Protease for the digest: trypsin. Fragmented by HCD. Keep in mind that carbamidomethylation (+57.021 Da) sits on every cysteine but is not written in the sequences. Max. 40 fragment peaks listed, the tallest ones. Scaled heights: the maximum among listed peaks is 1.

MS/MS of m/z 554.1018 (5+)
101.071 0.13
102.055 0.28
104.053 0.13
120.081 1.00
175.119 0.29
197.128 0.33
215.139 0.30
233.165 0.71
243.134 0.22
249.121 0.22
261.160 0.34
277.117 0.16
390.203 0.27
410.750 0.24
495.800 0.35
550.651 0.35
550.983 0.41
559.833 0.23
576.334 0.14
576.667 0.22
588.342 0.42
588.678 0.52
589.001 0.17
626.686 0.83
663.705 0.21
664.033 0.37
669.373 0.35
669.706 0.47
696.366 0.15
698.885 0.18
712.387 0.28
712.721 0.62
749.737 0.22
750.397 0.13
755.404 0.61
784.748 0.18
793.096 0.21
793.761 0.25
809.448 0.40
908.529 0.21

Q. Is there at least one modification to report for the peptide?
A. No.

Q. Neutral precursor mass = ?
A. Evaluating 5 × (m/z − 1.00728) gives 2765.473 Da.

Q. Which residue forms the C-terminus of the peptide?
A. Arginine (R)

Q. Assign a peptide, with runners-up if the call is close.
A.
- LFELEEQDLFRDIQGLPRHAALR (confident)

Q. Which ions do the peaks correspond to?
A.
* 101.071 = imm Q
* 102.055 = imm E
* 120.081 = imm F
* 175.119 = y1+
* 215.139 = int EL-CO
* 233.165 = a2+
* 243.134 = int EL
* 249.121 = int FE-CO
* 261.160 = b2+
* 277.117 = int FE
* 390.203 = b3+
* 410.750 = y7++
* 495.800 = y9++
* 550.651 = y14+++
* 550.983 = y14+++ 13C
* 559.833 = y10++
* 588.342 = y15+++
* 588.678 = y15+++ 13C
* 626.686 = y16+++
* 669.373 = y17+++
* 669.706 = y17+++ 13C
* 712.387 = y18+++
* 712.721 = y18+++ 13C
* 755.404 = y19+++
* 793.096 = y20+++

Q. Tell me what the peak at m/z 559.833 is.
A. The ion y10++ gives the peak at m/z 559.833; it corresponds to the last 10 residues (QGLPRHAALR), charge 2+.

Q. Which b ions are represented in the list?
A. b2 and b3.